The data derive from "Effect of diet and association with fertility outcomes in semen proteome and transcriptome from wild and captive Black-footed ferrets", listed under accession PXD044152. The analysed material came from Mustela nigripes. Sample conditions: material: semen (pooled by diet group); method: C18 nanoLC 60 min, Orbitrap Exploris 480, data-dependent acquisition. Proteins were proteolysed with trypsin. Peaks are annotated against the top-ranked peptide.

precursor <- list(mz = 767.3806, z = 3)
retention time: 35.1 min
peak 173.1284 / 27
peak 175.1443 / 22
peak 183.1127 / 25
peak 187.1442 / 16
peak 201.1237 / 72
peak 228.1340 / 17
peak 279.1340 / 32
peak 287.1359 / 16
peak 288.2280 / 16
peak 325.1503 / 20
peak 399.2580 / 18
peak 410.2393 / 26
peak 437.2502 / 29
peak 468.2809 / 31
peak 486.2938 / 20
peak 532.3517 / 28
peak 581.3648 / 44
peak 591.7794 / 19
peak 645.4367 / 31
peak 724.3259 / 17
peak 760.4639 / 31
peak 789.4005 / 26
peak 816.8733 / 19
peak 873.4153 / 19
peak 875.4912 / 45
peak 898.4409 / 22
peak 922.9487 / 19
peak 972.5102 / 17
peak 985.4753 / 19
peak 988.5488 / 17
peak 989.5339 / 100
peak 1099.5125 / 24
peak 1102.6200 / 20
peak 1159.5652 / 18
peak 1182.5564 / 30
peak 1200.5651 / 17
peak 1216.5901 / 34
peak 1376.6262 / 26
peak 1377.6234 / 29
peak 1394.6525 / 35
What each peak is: 201.1237: a2 | 1216.5901: y10 | 1377.6234: y11 13C | 789.4005: y6 | 1376.6262: y11 | 325.1503: b4-H2O | 816.8733: y14(2+) | 873.4153: y15(2+) | 922.9487: y16(2+) | 1159.5652: y9 | 724.3259: y12(2+) | 228.1340: int. GGI
Sequence: EVGGIVLANAC[+57.0215]GPC[+57.0215]IGQWDRK (confidence 90%)
Molecular formula: C98H158N30O30S2
Theoretical neutral mass: 2299.1202 Da
Matched intensity: 29%